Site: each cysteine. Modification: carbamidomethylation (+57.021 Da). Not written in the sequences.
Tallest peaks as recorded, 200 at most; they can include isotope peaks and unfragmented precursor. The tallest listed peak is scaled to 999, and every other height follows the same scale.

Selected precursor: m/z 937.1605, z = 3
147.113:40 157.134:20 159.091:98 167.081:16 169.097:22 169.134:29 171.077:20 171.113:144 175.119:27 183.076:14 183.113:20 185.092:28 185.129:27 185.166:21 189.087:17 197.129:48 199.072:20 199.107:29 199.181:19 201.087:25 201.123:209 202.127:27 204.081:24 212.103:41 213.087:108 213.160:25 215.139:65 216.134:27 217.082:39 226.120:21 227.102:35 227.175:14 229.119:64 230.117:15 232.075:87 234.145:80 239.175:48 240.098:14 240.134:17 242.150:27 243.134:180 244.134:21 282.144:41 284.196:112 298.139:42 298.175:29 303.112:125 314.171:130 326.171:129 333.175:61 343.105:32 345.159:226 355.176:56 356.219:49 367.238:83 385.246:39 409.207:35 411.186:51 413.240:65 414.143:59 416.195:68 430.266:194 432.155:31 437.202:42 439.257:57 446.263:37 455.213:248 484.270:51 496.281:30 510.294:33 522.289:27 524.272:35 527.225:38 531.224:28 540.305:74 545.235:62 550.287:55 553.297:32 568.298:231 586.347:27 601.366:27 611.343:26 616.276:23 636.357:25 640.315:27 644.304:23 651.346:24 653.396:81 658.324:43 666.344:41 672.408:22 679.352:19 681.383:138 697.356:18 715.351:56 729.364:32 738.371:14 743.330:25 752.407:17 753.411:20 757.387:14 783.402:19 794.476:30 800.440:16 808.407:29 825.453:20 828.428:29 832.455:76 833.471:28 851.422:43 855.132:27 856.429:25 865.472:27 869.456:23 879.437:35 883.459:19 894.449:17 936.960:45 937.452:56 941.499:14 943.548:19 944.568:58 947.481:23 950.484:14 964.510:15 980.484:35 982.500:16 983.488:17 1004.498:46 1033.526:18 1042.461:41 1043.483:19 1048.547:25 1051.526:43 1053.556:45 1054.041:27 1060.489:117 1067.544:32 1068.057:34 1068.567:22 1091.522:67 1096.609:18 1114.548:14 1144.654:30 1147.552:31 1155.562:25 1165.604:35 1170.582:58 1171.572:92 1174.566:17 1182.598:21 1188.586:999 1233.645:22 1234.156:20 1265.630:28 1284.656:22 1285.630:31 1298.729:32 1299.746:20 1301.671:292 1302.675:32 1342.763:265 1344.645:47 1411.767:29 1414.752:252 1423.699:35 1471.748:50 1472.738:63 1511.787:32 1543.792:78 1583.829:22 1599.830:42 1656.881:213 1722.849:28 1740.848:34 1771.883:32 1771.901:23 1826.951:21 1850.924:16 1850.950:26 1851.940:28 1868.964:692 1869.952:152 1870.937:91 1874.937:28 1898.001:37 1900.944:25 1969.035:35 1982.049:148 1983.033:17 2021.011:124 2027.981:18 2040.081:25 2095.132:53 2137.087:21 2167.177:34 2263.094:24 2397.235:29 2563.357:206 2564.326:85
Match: AVLEACALLPDLEILPSGDRTEIGEK
Match confidence: 0.99
Lower-ranked matches: none
PTMs: only the fixed ones | Chemical formula: C122H205N31O42S | Mass error: +0.6 ppm | Bonds covered: 21 of 25 | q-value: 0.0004 | Neutral mass: 2808.460 Da | Order not shown by the fragments: A1-V2, R20-E22, G24-E25
Marked peaks: y1 147.113, int. AL-CO 157.134, int. PS-H2O 167.081, b2 171.113, int. EA-H2O 183.076, int. PS 185.092, int. AL 185.129, int. VL-CO 185.166, int. LL-CO 199.181, int. EA 201.087, int. DL-CO 201.123, int. DL-CO 13C 202.127, int. AC-CO 204.081, int. PD 213.087, int. VL 213.160, int. LE-CO 215.139, int. LL 227.175, int. DL 229.119, int. AC 232.075, int. LE 243.134, b3 284.196, int. LPS 298.175, int. ACA 303.112, int. LEA 314.171, int. LPD 326.171, y3 333.175, int. CAL 345.159, int. LEI 356.219, a4 385.246, b4 413.240, int. ACAL 416.195, int. EACA 432.155, int. LLPD 439.257, y4 446.263, int. PDLE 455.213, b5 484.270, int. PDLEI 568.298, b6 644.304, y12^2 651.346, int. PDLEIL 681.383, b7 715.351, b8 828.428, y7 832.455, b9 941.499, y8 947.481, y9 1004.498, y10 1091.522, y11-H2O 1170.582, y11-NH3 1171.572, b22^2 1182.598, y11 1188.586, y12-NH3 1284.656, y12 1301.671, y12 13C 1302.675, y13 1414.752, y14 1543.792, y15 1656.881, y16 1771.883, y17-H2O 1850.950, y17-H2O 13C 1851.940, y17 1868.964, y17 13C 1869.952, y18 1982.049, y19 2095.132, y22 2397.235

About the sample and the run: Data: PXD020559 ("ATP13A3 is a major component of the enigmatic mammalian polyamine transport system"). Taxonomy: Cricetulus griseus. The sample: strain: CHO cells; material: cells; extract: membrane fraction. Proteins were proteolysed with trypsin. The peptides were measured on Q Exactive HF. Processing: isotope clusters collapsed and converted to charge 1; other peaks left as measured.